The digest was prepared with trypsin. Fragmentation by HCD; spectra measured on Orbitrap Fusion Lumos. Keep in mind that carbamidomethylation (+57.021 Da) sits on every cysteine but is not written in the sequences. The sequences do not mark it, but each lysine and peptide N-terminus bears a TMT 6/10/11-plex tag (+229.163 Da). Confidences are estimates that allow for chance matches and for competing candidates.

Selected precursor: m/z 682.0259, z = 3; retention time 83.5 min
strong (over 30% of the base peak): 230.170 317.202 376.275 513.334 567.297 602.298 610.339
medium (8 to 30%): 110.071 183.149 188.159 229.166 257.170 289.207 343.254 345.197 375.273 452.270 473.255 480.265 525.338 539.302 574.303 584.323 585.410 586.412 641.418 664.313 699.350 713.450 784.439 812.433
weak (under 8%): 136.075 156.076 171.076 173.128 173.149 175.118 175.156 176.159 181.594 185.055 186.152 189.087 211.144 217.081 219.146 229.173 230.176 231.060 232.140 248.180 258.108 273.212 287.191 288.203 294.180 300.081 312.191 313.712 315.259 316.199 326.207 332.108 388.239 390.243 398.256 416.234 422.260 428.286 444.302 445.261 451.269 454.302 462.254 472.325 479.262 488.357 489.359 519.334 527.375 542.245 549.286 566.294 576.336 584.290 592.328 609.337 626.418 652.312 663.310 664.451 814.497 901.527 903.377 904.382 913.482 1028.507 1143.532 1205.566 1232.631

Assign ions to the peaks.
376.28 (y1), 513.33 (y2), 257.17 (y2++), 626.42 (y3), 313.71 (y3++), 713.45 (y4), 814.50 (y5), 901.53 (y6), 451.27 (y6++), 566.29 (y8++), 1232.63 (y9), 567.30 (y14+++), 345.20 (b1), 416.23 (b2), 473.26 (b3), 602.30 (b4), 699.35 (b5), 812.43 (b6), 913.48 (b7), 1028.51 (b8), 1143.53 (b9), 584.29 (b4-H2O), 317.20 (a1), 388.24 (a2), 445.26 (a3), 574.30 (a4), 784.44 (a6), 258.11 (internal AGE), 294.18 (internal PIT-H2O), 312.19 (internal PIT), 332.11 (internal TDD), 542.25 (internal PITDD), 110.07 (imm(H)), 230.17 (tag ion)

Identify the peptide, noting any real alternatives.
DAGEPITDDSTSLHK (confidence 99%)